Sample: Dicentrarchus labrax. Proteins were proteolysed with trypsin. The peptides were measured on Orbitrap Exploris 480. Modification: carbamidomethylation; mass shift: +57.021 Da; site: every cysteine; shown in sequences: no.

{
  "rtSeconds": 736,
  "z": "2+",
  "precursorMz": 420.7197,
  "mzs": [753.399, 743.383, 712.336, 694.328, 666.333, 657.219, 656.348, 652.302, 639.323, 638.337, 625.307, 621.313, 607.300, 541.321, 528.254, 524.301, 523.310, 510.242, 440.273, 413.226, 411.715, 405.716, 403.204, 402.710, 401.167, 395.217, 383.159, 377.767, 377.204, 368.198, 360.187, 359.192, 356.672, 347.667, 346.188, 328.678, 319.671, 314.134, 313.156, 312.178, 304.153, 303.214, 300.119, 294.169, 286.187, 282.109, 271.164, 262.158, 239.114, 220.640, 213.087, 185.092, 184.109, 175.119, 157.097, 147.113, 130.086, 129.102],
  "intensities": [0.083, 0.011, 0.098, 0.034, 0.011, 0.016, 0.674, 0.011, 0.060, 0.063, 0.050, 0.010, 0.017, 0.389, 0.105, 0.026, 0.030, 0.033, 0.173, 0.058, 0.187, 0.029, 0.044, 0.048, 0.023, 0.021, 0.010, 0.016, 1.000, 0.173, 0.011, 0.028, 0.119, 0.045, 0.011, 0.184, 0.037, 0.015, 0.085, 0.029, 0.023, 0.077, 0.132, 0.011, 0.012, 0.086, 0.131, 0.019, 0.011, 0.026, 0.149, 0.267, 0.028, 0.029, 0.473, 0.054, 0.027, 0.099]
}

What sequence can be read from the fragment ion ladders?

Taking the precursor at m/z 420.7197 with its charge of 2+, we get a neutral mass of 839.425 Da.

Here is the y series, read from the C-terminus and starting from water plus a proton (19.018):
y1 147.113: +128.095 = K
y2 303.214: +156.101 = R
y3 440.273: +137.059 = H
y4 541.321: +101.048 = T
y5 656.348: +115.027 = D
y6 753.399: +97.051 = P
Last y ion to MH+: 87.03 = S

Beginning at a proton (1.007), read the b ions from the N-terminus:
b2 185.092: +184.085 = a gap, perhaps P + S
b3 300.119: +115.027 = D
b4 401.167: +101.048 = T
b6 694.328: +293.161 = a gap, perhaps H + R
(MH+ - H2O) less the final b ion: 128.09 = K

The matched peptide is SPDTHRK, calculated mass 839.425 Da.

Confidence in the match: 99%
Peak assignments: 129.102 y1-H2O, 130.086 y1-NH3, 147.113 y1, 157.097 a2, 185.092 b2, 213.087 internal-PD, 239.114 internal-TH, 262.158 y4-H2O 2+, 271.164 y4 2+, 282.109 b3-H2O, 286.187 y2-NH3, 294.169 internal-HR, 300.119 b3, 303.214 y2, 314.134 internal-PDT, 319.671 y5-H2O 2+, 328.678 y5 2+, 347.667 b6 2+, 368.198 y6-H2O 2+, 377.204 y6 2+, 383.159 b4-H2O, 395.217 internal-THR, 401.167 b4, 411.715 p-H2O 2+, 440.273 y3, 510.242 internal-DTHR, 523.310 y4-H2O, 541.321 y4, 638.337 y5-H2O, 639.323 y5-NH3, 656.348 y5, 666.333 a6, 694.328 b6, 753.399 y6